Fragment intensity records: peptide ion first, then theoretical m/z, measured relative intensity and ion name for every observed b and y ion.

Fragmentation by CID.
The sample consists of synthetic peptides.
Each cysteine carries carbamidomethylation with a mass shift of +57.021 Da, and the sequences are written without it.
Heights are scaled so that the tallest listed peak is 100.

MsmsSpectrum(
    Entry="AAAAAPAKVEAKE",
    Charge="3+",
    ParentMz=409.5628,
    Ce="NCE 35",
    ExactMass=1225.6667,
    peaks={
    143.081: (4, "b2"),
    214.119: (2, "b3"),
    285.156: (2, "b4"),
    356.193: (3, "b5"),
    387.721: (3, "y7 2+"),
    436.248: (8, "y8 2+"),
    471.766: (14, "y9 2+"),
    507.285: (11, "y10 2+"),
    540.314: (1, "b12 2+"),
    542.803: (100, "y11 2+"),
    578.322: (3, "y12 2+")
}
)

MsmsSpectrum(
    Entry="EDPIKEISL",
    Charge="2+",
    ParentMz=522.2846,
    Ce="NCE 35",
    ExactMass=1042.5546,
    peaks={
    219.134: (63, "y2"),
    245.077: (17, "b2"),
    332.218: (3, "y3"),
    400.250: (100, "y7 2+"),
    413.221: (2, "b7 2+"),
    455.214: (5, "b4"),
    456.737: (20, "b8 2+"),
    457.763: (11, "y8 2+"),
    461.261: (8, "y4"),
    583.309: (1, "b5"),
    589.356: (29, "y5"),
    702.440: (3, "y6"),
    712.351: (2, "b6"),
    799.492: (46, "y7"),
    825.435: (25, "b7"),
    912.467: (12, "b8"),
    914.519: (4, "y8")
}
)

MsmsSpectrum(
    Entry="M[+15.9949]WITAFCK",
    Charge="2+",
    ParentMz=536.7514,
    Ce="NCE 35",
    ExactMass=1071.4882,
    peaks={
    307.143: (12, "y2"),
    334.122: (42, "b2"),
    447.206: (50, "b3"),
    454.212: (13, "y3"),
    525.249: (16, "y4"),
    548.254: (3, "b4"),
    619.291: (4, "b5"),
    626.297: (100, "y5"),
    739.381: (81, "y6"),
    766.359: (5, "b6"),
    925.460: (5, "y7"),
    926.390: (7, "b7")
}
)

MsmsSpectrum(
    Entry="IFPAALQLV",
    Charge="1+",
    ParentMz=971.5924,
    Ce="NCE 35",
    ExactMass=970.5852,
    peaks={
    359.229: (1, "y3"),
    472.313: (3, "y4"),
    500.287: (7, "b5"),
    543.350: (2, "y5"),
    613.371: (21, "b6"),
    711.440: (55, "y7"),
    741.429: (37, "b7"),
    854.513: (100, "b8")
}
)

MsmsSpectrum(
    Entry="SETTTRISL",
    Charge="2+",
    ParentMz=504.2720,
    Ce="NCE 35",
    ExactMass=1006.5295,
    peaks={
    217.082: (43, "b2"),
    219.134: (42, "y2"),
    318.130: (13, "b3"),
    332.218: (13, "y3"),
    338.667: (2, "b6 2+"),
    395.209: (5, "b7 2+"),
    396.235: (13, "y7 2+"),
    419.177: (4, "b4"),
    438.725: (40, "b8 2+"),
    460.756: (1, "y8 2+"),
    488.319: (14, "y4"),
    520.225: (2, "b5"),
    589.367: (22, "y5"),
    676.326: (30, "b6"),
    690.414: (32, "y6"),
    789.410: (82, "b7"),
    791.462: (100, "y7"),
    876.442: (23, "b8")
}
)

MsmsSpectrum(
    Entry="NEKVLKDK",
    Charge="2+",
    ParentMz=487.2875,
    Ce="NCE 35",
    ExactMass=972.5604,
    peaks={
    147.113: (31, "y1"),
    244.093: (54, "b2"),
    262.140: (38, "y2"),
    356.721: (38, "b6 2+"),
    365.745: (31, "y6 2+"),
    372.188: (38, "b3"),
    390.235: (31, "y3"),
    414.235: (15, "b7 2+"),
    430.266: (54, "y7 2+"),
    471.256: (85, "b4"),
    503.319: (54, "y4"),
    584.340: (54, "b5"),
    602.387: (100, "y5"),
    712.435: (46, "b6"),
    730.482: (85, "y6"),
    827.462: (92, "b7")
}
)

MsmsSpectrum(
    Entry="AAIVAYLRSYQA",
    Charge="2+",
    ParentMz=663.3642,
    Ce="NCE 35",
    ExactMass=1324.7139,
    peaks={
    218.114: (6, "y2"),
    256.166: (3, "b3"),
    355.234: (5, "b4"),
    381.177: (5, "y3"),
    426.271: (9, "b5"),
    429.763: (3, "b8 2+"),
    450.732: (1, "y7 2+"),
    468.209: (6, "y4"),
    473.279: (4, "b9 2+"),
    535.785: (7, "y9 2+"),
    554.811: (20, "b10 2+"),
    589.334: (17, "b6"),
    592.327: (5, "y10 2+"),
    618.840: (100, "b11 2+"),
    624.310: (17, "y5"),
    627.846: (5, "y11 2+"),
    702.419: (12, "b7"),
    737.394: (11, "y6"),
    858.520: (20, "b8"),
    900.457: (16, "y7"),
    945.552: (14, "b9"),
    971.495: (12, "y8"),
    1070.563: (4, "y9"),
    1108.615: (39, "b10")
}
)

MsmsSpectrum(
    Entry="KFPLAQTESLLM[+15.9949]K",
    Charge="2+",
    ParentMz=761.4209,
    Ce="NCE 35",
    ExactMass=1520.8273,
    peaks={
    276.171: (13, "b2"),
    294.148: (8, "y2"),
    407.232: (5, "y3"),
    458.250: (3, "b8 2+"),
    483.252: (5, "y8 2+"),
    486.307: (5, "b4"),
    520.316: (3, "y4"),
    557.345: (10, "b5"),
    558.308: (3, "b10 2+"),
    607.348: (13, "y5"),
    614.850: (8, "b11 2+"),
    623.839: (100, "y11 2+"),
    685.403: (5, "b6"),
    688.368: (5, "b12 2+"),
    697.373: (64, "y12 2+"),
    736.391: (8, "y6"),
    786.451: (3, "b7"),
    837.439: (15, "y7"),
    915.493: (8, "b8"),
    965.497: (15, "y8"),
    1002.525: (5, "b9"),
    1036.534: (23, "y9"),
    1115.609: (5, "b10"),
    1149.618: (8, "y10"),
    1228.694: (15, "b11"),
    1246.671: (82, "y11"),
    1375.729: (5, "b12"),
    1393.740: (10, "y12")
}
)

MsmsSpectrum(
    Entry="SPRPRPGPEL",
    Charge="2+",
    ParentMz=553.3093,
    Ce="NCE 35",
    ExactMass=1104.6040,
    peaks={
    185.092: (2, "b2"),
    261.145: (1, "y2"),
    297.677: (1, "b5 2+"),
    334.690: (2, "y6 2+"),
    341.193: (19, "b3"),
    346.204: (1, "b6 2+"),
    358.197: (12, "y3"),
    374.714: (8, "b7 2+"),
    415.219: (5, "y4"),
    423.241: (8, "b8 2+"),
    438.246: (1, "b4"),
    461.267: (28, "y8 2+"),
    487.762: (90, "b9 2+"),
    509.793: (17, "y9 2+"),
    512.271: (43, "y5"),
    594.347: (19, "b5"),
    668.373: (2, "y6"),
    748.421: (3, "b7"),
    765.425: (100, "y7")
}
)

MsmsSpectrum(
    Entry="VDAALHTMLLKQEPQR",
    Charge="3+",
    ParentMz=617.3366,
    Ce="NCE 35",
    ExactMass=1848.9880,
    peaks={
    200.619: (1, "y3 2+"),
    215.103: (11, "b2"),
    286.140: (10, "b3"),
    303.178: (1, "y2"),
    329.169: (9, "y5 2+"),
    354.687: (4, "b7 2+"),
    357.177: (76, "b4"),
    393.217: (9, "y6 2+"),
    400.230: (26, "y3"),
    449.759: (9, "y7 2+"),
    470.261: (13, "b5"),
    476.750: (7, "b9 2+"),
    506.301: (3, "y8 2+"),
    529.273: (16, "y4"),
    533.292: (6, "b10 2+"),
    571.821: (13, "y9 2+"),
    597.339: (16, "b11 2+"),
    607.320: (10, "b6"),
    622.345: (3, "y10 2+"),
    657.331: (36, "y5"),
    661.368: (6, "b12 2+"),
    690.874: (94, "y11 2+"),
    708.367: (4, "b7"),
    725.890: (20, "b13 2+"),
    747.417: (80, "y12 2+"),
    774.416: (7, "b14 2+"),
    782.935: (44, "y13 2+"),
    785.426: (11, "y6"),
    818.454: (100, "y14 2+"),
    838.445: (9, "b15 2+"),
    839.408: (7, "b8"),
    875.967: (60, "y15 2+"),
    898.510: (11, "y7"),
    952.492: (7, "b9"),
    1065.576: (17, "b10"),
    1193.671: (3, "b11")
}
)

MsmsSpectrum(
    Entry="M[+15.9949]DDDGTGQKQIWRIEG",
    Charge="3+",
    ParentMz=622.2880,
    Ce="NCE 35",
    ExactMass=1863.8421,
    peaks={
    263.070: (10, "b2"),
    318.166: (2, "y3"),
    330.677: (2, "y5 2+"),
    378.097: (6, "b3"),
    387.219: (3, "y6 2+"),
    451.248: (3, "y7 2+"),
    474.267: (13, "y4"),
    482.687: (3, "b9 2+"),
    493.124: (10, "b4"),
    515.296: (16, "y8 2+"),
    546.717: (13, "b10 2+"),
    550.145: (19, "b5"),
    579.325: (6, "y9 2+"),
    603.259: (53, "b11 2+"),
    607.836: (27, "y10 2+"),
    651.193: (5, "b6"),
    658.359: (15, "y11 2+"),
    660.346: (74, "y5"),
    686.870: (68, "y12 2+"),
    696.298: (6, "b12 2+"),
    708.214: (5, "b7"),
    744.384: (61, "y13 2+"),
    773.430: (32, "y6"),
    774.349: (18, "b13 2+"),
    801.897: (100, "y14 2+"),
    830.891: (13, "b14 2+"),
    836.273: (5, "b8"),
    859.411: (50, "y15 2+"),
    895.412: (5, "b15 2+"),
    901.489: (15, "y7"),
    964.368: (5, "b9"),
    1092.426: (2, "b10")
}
)

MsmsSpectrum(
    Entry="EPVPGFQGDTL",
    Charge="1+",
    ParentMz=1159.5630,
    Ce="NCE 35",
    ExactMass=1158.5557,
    peaks={
    533.257: (3, "y5"),
    680.325: (2, "y6"),
    737.346: (2, "y7"),
    755.372: (2, "b7"),
    834.399: (100, "y8"),
    927.421: (3, "b9"),
    933.468: (6, "y9"),
    1028.468: (3, "b10")
}
)

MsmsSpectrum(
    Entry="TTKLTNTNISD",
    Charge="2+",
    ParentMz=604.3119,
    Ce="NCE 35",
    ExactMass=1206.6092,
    peaks={
    203.103: (6, "b2"),
    221.077: (37, "y2"),
    330.190: (2, "b6 2+"),
    331.198: (9, "b3"),
    334.161: (8, "y3"),
    437.735: (7, "b8 2+"),
    444.282: (18, "b4"),
    448.204: (11, "y4"),
    494.277: (41, "b9 2+"),
    503.264: (3, "y9 2+"),
    537.793: (67, "b10 2+"),
    545.329: (40, "b5"),
    549.251: (22, "y5"),
    553.788: (5, "y10 2+"),
    659.372: (21, "b6"),
    663.294: (23, "y6"),
    760.420: (20, "b7"),
    764.342: (14, "y7"),
    874.463: (28, "b8"),
    877.426: (16, "y8"),
    987.547: (100, "b9"),
    1005.521: (16, "y9"),
    1074.579: (2, "b10")
}
)

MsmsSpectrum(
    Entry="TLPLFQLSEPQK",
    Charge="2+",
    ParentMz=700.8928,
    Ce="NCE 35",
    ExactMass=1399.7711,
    peaks={
    372.224: (7, "y3"),
    415.224: (1, "y7 2+"),
    425.276: (1, "b4"),
    501.267: (9, "y4"),
    572.344: (2, "b5"),
    588.299: (7, "y5"),
    593.827: (100, "y10 2+"),
    813.487: (2, "b7"),
    829.441: (3, "y7"),
    900.519: (8, "b8"),
    976.510: (4, "y8"),
    1029.562: (5, "b9"),
    1186.647: (9, "y10"),
    1254.673: (1, "b11")
}
)